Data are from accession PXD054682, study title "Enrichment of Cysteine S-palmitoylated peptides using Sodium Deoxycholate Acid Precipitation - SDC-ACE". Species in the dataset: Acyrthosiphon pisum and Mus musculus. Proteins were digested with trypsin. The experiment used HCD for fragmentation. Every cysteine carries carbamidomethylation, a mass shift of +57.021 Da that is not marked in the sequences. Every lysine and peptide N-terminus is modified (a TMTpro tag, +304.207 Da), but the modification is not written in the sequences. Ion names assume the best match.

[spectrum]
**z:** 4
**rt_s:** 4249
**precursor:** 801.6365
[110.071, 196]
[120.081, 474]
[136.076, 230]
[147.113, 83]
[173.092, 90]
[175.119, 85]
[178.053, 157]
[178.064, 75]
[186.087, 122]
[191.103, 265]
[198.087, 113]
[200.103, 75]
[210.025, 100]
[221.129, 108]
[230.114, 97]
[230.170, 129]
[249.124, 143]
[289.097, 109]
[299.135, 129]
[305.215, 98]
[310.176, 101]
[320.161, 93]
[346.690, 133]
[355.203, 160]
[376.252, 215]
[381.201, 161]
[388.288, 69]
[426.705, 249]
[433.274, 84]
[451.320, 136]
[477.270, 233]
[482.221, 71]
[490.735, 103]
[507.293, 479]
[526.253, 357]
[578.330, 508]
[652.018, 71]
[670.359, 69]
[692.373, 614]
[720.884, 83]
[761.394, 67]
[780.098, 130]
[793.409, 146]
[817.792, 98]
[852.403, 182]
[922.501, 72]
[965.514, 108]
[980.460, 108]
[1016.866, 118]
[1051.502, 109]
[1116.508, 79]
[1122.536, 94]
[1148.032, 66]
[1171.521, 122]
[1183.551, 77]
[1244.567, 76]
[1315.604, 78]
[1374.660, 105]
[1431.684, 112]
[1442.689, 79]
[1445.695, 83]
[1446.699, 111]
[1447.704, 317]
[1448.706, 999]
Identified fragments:
692.373  b4
578.330  b3
507.293  b2
120.081  immonium F
191.103  y2
136.076  immonium Y
376.252  b1
110.071  immonium H
852.403  b5
1051.502  b7
980.460  b6
305.215  cleaved tag
1122.536  b8
320.161  y3-18
173.092  y2-18
1183.551  b21^2
200.103  internal GAA
1148.032  b20^2
Sequences that fit:
1. AMANCQAAQGQYVHTGSSGAAATQSLFTA - 90%
Elemental formula: C128[13C]7H212N38[15N]2O46S2
Calculated monoisotopic mass: 3202.5096 Da
Share of listed intensity explained: 38%
Backbone bonds with an ion: 11 of 28
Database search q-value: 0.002
Residues the ladder does not order: Q9-A20, A22-F27, T28-A29